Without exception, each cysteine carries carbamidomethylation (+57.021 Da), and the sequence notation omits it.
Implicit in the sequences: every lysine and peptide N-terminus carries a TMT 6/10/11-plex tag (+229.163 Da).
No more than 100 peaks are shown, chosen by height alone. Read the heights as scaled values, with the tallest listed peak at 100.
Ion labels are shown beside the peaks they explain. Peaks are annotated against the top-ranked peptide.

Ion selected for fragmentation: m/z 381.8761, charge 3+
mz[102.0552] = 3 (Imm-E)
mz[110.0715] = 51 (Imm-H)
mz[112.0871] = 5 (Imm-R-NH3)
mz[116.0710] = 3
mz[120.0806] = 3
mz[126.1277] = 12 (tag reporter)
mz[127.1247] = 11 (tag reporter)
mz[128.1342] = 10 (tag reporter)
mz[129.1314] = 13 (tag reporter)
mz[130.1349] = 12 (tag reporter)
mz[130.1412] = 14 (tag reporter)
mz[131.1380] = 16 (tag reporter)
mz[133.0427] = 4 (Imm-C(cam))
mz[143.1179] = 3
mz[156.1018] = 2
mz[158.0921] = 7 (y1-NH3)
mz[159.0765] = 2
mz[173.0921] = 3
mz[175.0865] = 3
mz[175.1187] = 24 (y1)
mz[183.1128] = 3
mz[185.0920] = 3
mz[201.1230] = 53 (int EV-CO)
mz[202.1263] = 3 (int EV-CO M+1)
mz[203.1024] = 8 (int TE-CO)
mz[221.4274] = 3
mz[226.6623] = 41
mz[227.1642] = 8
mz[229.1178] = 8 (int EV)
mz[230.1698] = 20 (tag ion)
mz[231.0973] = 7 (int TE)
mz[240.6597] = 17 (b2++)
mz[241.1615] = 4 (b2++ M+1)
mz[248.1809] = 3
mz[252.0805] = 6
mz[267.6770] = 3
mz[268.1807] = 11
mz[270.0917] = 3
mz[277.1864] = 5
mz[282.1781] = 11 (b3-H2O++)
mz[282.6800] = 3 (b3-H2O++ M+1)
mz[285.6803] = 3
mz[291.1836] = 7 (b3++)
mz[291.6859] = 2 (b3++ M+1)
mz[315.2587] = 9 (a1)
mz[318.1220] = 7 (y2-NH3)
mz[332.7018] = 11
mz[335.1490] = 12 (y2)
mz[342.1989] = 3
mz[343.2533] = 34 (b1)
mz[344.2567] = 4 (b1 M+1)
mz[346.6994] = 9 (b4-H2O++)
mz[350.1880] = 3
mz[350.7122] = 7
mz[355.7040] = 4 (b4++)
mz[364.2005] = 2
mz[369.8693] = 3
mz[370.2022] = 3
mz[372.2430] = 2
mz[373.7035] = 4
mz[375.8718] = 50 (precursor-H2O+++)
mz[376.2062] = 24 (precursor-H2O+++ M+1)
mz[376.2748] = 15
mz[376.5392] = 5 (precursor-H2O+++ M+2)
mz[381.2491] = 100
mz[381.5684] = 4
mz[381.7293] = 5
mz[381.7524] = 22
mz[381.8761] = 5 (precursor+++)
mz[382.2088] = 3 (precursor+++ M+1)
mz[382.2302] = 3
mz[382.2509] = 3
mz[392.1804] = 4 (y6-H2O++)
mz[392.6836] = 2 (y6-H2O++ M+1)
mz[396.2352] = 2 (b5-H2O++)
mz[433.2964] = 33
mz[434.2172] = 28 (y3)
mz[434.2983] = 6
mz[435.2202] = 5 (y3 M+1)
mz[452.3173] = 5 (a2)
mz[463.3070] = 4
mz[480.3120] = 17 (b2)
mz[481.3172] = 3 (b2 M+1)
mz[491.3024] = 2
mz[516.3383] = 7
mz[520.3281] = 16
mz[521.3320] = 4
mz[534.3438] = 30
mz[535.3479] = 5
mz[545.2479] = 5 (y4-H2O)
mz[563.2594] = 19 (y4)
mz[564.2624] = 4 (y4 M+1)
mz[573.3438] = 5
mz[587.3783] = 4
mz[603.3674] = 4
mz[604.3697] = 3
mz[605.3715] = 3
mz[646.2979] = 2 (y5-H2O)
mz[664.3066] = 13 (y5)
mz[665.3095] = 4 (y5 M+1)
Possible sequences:
#1 LHTEVCR (confidence 99%)
Mods: only the fixed ones
Chemical formula: C45[13C]4H83N14[15N]O14S
Intensity explained: 59%
Source protein: Acetyl-coenzyme A synthetase (acs, A0ABX6NI47)
Protein positions: 123-129
Neutral mass: 1142.606 Da
Peptide ends: one end was not made by the enzyme
Order not fixed by the main ion series: none

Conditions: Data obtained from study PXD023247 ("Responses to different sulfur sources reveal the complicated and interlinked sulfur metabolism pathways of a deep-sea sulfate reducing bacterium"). The sample was prepared from Oceanidesulfovibrio marinus. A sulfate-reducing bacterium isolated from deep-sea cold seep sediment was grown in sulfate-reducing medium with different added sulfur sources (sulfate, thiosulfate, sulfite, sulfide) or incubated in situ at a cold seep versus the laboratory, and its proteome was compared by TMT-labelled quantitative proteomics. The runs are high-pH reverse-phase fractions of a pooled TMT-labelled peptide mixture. Sample details: run type: fraction series; strain: CS1; material: cells. The sample was digested using trypsin. Acquisition: HCD on Q Exactive Plus.